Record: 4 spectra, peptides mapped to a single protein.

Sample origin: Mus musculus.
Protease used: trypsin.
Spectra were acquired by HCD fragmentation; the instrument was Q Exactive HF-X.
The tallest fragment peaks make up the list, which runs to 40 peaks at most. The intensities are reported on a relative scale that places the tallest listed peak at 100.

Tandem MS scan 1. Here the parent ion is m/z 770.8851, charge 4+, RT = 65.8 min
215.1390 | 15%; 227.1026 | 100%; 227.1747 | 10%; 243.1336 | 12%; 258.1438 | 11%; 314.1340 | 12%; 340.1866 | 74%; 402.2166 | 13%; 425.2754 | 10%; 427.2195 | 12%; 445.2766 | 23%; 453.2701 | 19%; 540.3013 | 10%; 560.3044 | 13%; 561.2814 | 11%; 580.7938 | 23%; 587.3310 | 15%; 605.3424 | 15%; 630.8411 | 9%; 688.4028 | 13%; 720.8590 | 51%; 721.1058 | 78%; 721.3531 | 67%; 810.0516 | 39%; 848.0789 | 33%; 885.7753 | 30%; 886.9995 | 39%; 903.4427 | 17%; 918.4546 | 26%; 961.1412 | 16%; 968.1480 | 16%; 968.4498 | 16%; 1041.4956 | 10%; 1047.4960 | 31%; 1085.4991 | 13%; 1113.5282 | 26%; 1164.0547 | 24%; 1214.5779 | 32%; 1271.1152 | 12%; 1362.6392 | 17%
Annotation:
y2-NH3 258.1438
int. SPE 314.1340
int. PEL 340.1866
y7++ 402.2166
b4 427.2195
y4 445.2766
int. PELL 453.2701
b5 540.3013
y5 560.3044
y10++ 580.7938
y6 688.4028
y26++++ 720.8590
y26++++ 13C 721.1058
y26++++ 13C2 721.3531
y22+++ 810.0516
y16++ 903.4427
y8 918.4546
y18++ 1041.4956
y9 1047.4960
y20++ 1113.5282
y21++ 1164.0547
y22++ 1214.5779
y23++ 1271.1152
y12 1362.6392
Top candidate: LSPELLTTGSFETKDVSDIEDDKDGIQK
How sure: confident

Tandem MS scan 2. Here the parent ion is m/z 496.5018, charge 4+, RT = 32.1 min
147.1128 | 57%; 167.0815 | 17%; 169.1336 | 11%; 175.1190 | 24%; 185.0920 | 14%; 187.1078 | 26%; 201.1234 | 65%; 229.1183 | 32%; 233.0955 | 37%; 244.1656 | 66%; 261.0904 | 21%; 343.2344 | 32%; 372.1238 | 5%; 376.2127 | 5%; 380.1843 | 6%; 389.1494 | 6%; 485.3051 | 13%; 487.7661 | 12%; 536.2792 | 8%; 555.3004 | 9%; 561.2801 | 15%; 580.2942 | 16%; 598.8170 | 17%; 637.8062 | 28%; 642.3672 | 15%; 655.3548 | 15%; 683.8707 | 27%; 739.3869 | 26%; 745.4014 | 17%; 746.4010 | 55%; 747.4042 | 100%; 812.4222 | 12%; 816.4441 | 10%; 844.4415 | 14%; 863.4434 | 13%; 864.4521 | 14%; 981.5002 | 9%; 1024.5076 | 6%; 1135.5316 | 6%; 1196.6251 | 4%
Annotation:
y1 147.1128
a2 201.1234
b2 229.1183
y3 343.2344
y7++ 376.2127
int. MEQ 389.1494
y5 485.3051
y10++ 555.3004
y11++ 598.8170
y12++ 655.3548
y13++ 683.8707
y14-NH3++ 739.3869
y15++ 812.4222
y9 981.5002
y11 1196.6251
Top candidate: VEMEQGLSKETHEAAPVK
How sure: confident

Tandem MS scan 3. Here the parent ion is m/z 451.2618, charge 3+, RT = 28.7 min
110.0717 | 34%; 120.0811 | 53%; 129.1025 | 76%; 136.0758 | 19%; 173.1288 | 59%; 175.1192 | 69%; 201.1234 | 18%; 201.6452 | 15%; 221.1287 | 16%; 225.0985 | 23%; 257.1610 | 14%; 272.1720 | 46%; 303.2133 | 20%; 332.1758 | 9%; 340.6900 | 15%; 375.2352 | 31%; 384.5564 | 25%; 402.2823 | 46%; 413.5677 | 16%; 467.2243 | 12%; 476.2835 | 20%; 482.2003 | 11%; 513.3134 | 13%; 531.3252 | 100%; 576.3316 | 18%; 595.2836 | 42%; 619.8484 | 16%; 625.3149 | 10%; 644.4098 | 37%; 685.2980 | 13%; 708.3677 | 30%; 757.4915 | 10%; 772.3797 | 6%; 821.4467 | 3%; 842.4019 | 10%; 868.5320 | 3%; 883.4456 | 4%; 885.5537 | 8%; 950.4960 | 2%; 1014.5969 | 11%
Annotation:
H immonium 110.0717
a2 173.1288
y1 175.1192
b2 201.1234
y3++ 201.6452
int. SH 225.0985
y4-H2O++ 257.1610
y2 303.2133
y9+++ 384.5564
y3 402.2823
y10+++ 413.5677
b4 467.2243
int. SHEQ 482.2003
y4-H2O 513.3134
y4 531.3252
y9++ 576.3316
b5 595.2836
y10++ 619.8484
y5 644.4098
b6 708.3677
y6 757.4915
b7 821.4467
y7-NH3 868.5320
y7 885.5537
b8 950.4960
y8 1014.5969
Top candidate: LSHEQLLEVKR
How sure: confident

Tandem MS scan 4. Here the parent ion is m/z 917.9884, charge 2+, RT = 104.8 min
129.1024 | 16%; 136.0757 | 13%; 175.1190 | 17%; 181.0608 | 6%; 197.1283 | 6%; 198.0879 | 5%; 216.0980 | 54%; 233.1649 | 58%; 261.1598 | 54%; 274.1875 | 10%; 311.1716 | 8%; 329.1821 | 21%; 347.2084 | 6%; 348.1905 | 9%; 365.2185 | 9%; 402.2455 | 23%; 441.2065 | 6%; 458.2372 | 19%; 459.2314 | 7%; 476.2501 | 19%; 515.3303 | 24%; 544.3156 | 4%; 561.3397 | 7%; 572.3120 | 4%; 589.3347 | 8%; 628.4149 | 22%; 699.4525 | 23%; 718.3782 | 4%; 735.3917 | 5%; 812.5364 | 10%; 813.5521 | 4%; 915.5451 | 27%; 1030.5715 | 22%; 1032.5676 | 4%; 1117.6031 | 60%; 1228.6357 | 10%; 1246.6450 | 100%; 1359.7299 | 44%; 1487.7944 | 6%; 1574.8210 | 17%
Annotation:
y1 175.1190
int. SQ-H2O 198.0879
int. SQ 216.0980
a2 233.1649
b2 261.1598
y2 274.1875
int. LSQ-H2O 311.1716
int. LSQ 329.1821
b3 348.1905
y3 402.2455
b4-H2O 458.2372
b4 476.2501
y4 515.3303
a5 561.3397
b5-NH3 572.3120
b5 589.3347
y5 628.4149
y6 699.4525
b6 718.3782
y13-H2O++ 735.3917
y7 812.5364
y8 915.5451
y9 1030.5715
y10 1117.6031
y11-H2O 1228.6357
y11 1246.6450
y12 1359.7299
y13 1487.7944
y14 1574.8210
Top candidate: FLSQIESDCLALLQVR
How sure: confident

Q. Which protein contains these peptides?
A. Hexokinase-2 (Hk2, O08528).

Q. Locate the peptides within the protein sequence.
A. LSPELLTTGSFETKDVSDIEDDKDGIQK (324-351), LSHEQLLEVKR (479-489), VEMEQGLSKETHEAAPVK (493-510), FLSQIESDCLALLQVR (786-801).

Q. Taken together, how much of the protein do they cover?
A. Sequence coverage: 73/917 residues, 8%.